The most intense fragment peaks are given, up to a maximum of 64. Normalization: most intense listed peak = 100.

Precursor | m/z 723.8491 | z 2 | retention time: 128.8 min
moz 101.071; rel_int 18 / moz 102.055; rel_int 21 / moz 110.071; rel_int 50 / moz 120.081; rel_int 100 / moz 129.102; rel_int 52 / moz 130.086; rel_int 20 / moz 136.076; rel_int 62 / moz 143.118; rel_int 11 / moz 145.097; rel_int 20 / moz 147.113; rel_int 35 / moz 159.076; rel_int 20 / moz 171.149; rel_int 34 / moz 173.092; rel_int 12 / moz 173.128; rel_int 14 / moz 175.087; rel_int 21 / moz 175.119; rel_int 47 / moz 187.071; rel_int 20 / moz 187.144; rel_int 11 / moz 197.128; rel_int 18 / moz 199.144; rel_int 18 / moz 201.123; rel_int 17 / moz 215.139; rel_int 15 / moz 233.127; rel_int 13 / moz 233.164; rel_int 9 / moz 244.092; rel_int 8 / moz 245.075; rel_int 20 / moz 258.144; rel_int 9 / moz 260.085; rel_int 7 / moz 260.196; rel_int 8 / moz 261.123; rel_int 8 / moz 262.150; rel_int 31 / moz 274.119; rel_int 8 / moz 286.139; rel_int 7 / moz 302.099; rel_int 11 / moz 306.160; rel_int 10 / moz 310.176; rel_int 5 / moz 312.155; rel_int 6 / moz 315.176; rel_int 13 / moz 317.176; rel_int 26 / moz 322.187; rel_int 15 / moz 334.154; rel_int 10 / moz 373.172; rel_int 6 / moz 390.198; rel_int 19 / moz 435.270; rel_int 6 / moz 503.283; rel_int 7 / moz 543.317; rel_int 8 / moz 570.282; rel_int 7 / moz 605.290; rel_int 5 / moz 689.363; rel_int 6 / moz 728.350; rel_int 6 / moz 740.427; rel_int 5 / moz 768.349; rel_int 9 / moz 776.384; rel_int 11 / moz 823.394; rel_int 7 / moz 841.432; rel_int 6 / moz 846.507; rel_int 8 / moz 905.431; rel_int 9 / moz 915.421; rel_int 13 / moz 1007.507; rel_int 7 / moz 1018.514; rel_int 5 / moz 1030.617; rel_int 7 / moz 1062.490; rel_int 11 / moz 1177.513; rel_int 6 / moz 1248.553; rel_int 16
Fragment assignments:
102.06	Imm-E
120.08	Imm-F
136.08	Imm-Y
171.15	a2
175.12	y1
199.14	b2
262.15	y2
286.14	internal-VAD
605.29	y5
768.35	y6
915.42	y7
1062.49	y8
1177.51	y9
1248.55	y10
Best match: VVADFFYEVDSR
Assignment confidence: 0.99
Could also be: -
Modified residues: none | Monoisotopic mass: 1445.6827 Da | Cleavages seen: 8 of 11 | Order taken from the database: E8-D10

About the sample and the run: The sample originates from Schistosoma mansoni. The digesting enzyme was trypsin.